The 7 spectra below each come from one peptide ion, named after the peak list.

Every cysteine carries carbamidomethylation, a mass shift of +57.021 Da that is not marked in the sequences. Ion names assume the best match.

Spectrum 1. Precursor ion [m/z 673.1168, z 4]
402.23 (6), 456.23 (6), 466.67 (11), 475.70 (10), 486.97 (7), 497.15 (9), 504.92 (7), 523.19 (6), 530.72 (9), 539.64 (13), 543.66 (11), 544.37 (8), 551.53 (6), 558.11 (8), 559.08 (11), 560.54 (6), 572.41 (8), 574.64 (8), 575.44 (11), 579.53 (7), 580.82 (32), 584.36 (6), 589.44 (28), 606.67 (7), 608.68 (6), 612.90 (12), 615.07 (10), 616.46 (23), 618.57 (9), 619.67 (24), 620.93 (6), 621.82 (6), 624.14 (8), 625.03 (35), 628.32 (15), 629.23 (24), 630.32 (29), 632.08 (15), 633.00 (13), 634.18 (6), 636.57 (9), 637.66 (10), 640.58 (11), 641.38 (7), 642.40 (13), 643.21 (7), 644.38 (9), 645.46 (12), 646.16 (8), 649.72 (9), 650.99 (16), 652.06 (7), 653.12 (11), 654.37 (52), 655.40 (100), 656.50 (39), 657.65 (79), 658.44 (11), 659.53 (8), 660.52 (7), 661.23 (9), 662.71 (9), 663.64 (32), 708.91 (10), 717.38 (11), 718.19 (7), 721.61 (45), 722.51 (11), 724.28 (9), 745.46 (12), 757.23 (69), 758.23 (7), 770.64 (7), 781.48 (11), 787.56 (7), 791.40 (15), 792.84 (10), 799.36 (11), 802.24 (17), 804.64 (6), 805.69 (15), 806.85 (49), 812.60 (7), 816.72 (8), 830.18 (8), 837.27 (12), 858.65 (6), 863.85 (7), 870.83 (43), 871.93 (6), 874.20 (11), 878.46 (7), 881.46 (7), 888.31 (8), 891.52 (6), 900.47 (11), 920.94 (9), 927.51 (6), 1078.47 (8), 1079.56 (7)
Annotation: y13++ at 629.23 | y14++ +G at 657.65 | y15++ +Q at 721.61 | y16++ +A at 757.23 | y17++ +V at 806.85 | y18++ +Q at 870.83 | y18+++ at 580.82 | b7 at 837.27 | b9 +LQ at 1078.47 | b11++ +VA at 625.03 | b13++ +QG at 717.38
Suggested sequence: YLSENETLQVAQGVAGAVLDKGSVLK
Confidence: 0.90
Other candidates: n/a
Modified residues: none
Matched intensity: 28%
Backbone bonds with an ion: 7 of 25

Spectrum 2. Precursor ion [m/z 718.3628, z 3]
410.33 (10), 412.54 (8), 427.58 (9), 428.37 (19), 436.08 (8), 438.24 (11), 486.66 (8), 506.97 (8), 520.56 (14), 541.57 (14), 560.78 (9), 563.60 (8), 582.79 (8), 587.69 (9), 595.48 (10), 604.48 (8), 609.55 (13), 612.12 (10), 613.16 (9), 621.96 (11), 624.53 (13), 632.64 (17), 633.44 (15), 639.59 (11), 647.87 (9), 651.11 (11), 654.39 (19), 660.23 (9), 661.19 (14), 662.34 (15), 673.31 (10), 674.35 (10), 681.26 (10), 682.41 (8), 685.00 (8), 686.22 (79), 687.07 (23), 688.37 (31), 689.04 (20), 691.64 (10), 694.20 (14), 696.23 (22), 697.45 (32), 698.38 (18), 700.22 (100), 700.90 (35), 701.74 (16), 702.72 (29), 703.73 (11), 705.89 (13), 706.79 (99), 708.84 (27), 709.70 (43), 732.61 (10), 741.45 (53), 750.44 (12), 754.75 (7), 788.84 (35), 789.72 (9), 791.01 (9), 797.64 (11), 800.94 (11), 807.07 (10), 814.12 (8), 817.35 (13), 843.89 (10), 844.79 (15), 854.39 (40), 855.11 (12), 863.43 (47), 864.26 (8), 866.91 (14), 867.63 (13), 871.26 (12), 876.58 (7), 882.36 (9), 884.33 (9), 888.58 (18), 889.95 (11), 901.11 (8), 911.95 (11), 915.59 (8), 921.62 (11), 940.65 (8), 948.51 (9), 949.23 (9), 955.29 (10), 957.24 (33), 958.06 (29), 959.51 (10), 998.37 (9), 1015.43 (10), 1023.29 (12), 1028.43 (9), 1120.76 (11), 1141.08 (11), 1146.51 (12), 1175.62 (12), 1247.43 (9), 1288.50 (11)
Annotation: y4 at 428.37 | y6 +II at 654.39 | y7 +S at 741.45 | y8 +F at 888.58 | y10 +MT at 1120.76 | y10++ at 560.78 | y15++ at 866.91 | y16++ +Y at 948.51 | b9++ at 582.79 | b11++ +TF at 706.79 | b12++ +S at 750.44 | b13++ +I at 807.07 | b14++ +I at 863.43 | b15++ +P at 911.95 | b14-H2O++ at 854.39
Suggested sequence: EQYPDRIMMTFSIIPSPK
Confidence: 0.99
Other candidates: n/a
Modified residues: none
Matched intensity: 23%
Backbone bonds with an ion: 10 of 17

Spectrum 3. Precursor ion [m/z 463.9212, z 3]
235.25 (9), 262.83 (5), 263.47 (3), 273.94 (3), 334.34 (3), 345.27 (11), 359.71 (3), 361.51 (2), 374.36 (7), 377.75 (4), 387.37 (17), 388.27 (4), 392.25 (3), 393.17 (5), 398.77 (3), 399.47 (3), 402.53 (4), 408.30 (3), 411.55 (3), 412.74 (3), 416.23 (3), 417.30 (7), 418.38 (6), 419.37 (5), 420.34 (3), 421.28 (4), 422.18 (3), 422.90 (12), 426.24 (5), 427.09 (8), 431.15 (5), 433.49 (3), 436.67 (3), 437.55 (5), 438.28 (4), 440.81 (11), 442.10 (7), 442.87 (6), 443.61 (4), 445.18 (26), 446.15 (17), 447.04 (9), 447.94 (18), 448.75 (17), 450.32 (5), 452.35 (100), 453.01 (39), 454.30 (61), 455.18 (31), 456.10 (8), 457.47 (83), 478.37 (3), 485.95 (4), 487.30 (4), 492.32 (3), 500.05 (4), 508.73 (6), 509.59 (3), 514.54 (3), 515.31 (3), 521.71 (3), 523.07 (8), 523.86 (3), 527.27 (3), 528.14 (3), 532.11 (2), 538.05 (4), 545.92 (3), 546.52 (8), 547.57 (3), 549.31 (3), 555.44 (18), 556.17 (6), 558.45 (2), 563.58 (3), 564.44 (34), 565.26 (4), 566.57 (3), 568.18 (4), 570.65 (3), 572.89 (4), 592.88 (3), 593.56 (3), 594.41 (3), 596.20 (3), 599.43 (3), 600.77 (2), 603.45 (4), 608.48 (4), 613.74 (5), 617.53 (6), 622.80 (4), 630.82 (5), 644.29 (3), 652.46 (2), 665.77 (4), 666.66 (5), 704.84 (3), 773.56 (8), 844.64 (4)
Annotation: y4 at 445.18 | y5 +T at 546.52 | y6 +A at 617.53 | y11++ at 564.44 | b7 at 773.56 | b7++ at 387.37 | b8 +A at 844.64 | b8++ at 422.90 | y11-H2O++ at 555.44 | a2 at 235.25 | y5 iso1 at 547.57
Suggested sequence: YVRPAGEATAVQK
Confidence: 0.99
Other candidates: n/a
Modified residues: none
Matched intensity: 17%
Backbone bonds with an ion: 4 of 12

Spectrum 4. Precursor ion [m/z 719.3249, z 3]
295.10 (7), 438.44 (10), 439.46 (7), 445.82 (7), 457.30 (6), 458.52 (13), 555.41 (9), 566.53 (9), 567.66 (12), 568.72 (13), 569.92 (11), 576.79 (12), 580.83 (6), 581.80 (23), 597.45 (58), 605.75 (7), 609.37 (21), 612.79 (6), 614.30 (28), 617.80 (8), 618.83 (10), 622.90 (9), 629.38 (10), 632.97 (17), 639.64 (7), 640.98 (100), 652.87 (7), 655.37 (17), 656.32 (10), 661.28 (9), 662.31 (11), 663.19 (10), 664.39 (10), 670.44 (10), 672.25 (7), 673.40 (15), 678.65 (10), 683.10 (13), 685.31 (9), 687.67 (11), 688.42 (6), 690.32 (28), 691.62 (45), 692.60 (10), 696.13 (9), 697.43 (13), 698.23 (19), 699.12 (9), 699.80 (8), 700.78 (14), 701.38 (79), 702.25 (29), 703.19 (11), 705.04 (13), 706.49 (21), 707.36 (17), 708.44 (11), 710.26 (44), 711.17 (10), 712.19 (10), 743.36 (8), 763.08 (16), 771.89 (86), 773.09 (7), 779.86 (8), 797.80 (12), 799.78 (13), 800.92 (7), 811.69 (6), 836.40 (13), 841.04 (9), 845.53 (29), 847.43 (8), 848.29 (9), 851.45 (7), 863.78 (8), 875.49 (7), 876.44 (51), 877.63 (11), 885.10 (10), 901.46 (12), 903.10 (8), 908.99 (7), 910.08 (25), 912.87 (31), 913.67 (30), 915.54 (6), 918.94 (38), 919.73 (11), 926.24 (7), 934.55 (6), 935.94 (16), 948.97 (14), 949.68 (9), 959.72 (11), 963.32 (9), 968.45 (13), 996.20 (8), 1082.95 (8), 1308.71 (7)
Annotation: y5 at 609.37 | y11++ at 597.45 | y12++ +S at 640.98 | y14++ +DF at 771.89 | y15++ +F at 845.53 | y16++ +F at 918.94 | y17++ +V at 968.45 | b5 at 614.30 | b7 +DF at 876.44 | b8 +S at 963.32 | b17++ at 948.97 | y6-H2O at 690.32 | b12-H2O++ at 672.25 | a6 at 701.38 | b7 iso1 at 877.63
Suggested sequence: GYVFFDFSPGEDSVM[+15.9949]DSIK
Confidence: 0.98
Other candidates: n/a
Modified residues: oxidation on M15
Matched intensity: 36%
Backbone bonds with an ion: 8 of 18

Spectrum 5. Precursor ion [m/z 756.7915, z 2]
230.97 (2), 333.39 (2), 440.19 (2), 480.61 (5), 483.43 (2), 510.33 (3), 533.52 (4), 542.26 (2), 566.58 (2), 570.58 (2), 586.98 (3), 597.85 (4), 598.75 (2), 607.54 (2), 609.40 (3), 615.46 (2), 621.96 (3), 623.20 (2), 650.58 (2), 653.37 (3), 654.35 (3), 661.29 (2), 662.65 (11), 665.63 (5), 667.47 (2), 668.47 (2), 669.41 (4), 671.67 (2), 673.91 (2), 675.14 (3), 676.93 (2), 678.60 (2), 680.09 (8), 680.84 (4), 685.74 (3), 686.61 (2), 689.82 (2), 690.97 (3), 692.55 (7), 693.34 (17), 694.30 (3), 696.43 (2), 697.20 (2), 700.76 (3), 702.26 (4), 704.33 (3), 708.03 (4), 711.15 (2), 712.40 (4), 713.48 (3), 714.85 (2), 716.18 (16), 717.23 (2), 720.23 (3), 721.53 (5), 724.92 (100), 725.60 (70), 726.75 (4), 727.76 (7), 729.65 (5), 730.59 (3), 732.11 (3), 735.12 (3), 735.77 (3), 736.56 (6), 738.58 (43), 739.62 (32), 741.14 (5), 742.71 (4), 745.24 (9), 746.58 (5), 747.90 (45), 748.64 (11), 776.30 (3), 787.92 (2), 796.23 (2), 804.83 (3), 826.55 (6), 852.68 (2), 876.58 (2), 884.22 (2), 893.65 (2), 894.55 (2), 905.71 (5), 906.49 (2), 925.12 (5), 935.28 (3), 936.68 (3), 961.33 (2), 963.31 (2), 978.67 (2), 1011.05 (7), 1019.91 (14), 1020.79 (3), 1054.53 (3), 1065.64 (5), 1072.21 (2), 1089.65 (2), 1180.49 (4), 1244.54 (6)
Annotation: y5 at 609.40 | y11++ at 662.65 | b9 at 1180.49 | prec-H2O++ at 747.90 | prec-NH3++ at 748.64
Suggested sequence: [+42.0106]-M[+15.9949]EEGDHM[+15.9949]EFSAR
Confidence: 0.95
Other candidates: n/a
Modified residues: acetylation on the N-terminus, oxidation on M1 and oxidation on M7
Matched intensity: 11%
Backbone bonds with an ion: 3 of 11

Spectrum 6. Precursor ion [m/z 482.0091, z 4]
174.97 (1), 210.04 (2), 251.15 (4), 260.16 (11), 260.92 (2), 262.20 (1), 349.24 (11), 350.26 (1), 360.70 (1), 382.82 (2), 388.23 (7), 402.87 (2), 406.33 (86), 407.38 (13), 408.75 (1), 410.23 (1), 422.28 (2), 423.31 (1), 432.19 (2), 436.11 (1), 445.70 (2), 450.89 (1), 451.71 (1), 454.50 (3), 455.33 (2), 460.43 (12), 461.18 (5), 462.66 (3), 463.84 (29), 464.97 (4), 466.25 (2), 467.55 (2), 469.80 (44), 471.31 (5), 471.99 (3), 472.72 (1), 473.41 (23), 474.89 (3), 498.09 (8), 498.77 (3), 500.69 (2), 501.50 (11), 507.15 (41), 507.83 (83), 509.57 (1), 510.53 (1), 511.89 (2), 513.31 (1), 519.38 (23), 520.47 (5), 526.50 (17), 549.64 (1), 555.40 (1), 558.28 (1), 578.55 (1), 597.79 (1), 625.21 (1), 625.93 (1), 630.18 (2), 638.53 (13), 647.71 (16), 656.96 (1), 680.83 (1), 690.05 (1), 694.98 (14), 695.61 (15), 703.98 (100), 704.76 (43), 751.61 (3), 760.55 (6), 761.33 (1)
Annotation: y3 +SSR at 349.24 | y4 +G at 406.33 | y5 +L at 519.38 | y5++ at 260.16 | b12++ at 647.71 | b13++ +I at 703.98 | b13+++ at 469.80 | b15+++ +LG at 526.50 | y4-H2O at 388.23 | b12-H2O++ at 638.53 | b13-H2O++ at 694.98 | b14-H2O++ at 751.61 | y5-H2O or b14-H2O+++ at 501.50 | y3 iso1 at 350.26 | y4 iso1 at 407.38 | y5 iso1 at 520.47
Suggested sequence: GRVTNIHHYGGTILGSSR
Confidence: 0.90
Other candidates: n/a
Modified residues: none
Matched intensity: 52%
Backbone bonds with an ion: 4 of 17

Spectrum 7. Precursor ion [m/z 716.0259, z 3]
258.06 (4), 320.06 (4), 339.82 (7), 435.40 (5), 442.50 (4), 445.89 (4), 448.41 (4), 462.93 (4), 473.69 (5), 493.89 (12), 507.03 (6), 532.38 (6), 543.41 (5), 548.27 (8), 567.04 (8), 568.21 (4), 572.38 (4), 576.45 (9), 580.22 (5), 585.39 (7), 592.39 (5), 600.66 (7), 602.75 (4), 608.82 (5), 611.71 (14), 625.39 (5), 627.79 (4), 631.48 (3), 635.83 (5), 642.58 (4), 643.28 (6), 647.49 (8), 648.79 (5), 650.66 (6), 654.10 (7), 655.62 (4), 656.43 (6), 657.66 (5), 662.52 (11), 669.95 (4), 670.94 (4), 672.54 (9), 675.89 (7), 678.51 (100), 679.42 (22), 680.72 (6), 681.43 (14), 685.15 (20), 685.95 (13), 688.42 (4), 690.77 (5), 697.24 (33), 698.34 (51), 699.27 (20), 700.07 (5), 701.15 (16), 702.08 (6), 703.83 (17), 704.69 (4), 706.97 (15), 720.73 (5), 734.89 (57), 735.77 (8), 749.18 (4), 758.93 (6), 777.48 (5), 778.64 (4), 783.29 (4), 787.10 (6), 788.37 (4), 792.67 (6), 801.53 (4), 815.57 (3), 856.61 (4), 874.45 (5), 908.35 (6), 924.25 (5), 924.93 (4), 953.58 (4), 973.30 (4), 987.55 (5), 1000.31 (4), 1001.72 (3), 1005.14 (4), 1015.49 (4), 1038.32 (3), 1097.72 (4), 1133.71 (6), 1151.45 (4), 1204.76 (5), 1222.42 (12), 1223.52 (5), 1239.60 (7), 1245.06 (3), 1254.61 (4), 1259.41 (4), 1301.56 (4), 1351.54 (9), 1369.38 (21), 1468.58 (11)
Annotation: y4 at 493.89 | y8 at 924.25 | b9 at 1038.32 | b10 +L at 1151.45 | b10++ at 576.45 | b11 +A at 1222.42 | b11++ at 611.71 | b12 +F at 1369.38 | b12++ at 685.15 | b13 +V at 1468.58 | b13++ at 734.89 | b10-H2O++ at 567.04 | b12-H2O at 1351.54 | y12++ or y6 at 678.51 | b11 iso1 at 1223.52
Suggested sequence: YGTGTFYTFLAFVPSTVM[+15.9949]K
Confidence: 0.90
Other candidates: n/a
Modified residues: oxidation on M18
Matched intensity: 33%
Backbone bonds with an ion: 6 of 18

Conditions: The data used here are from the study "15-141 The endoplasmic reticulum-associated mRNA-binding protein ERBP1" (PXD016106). Organism: Trypanosoma brucei. Recorded for this sample: material: bloodstream-form cells, affinity-purified protein complexes; extract: tandem affinity purification eluate. Protein cleavage by trypsin. Peptides were fragmented with CID and the spectra were recorded on LTQ Orbitrap. Fragment tolerance: 0.5 m/z.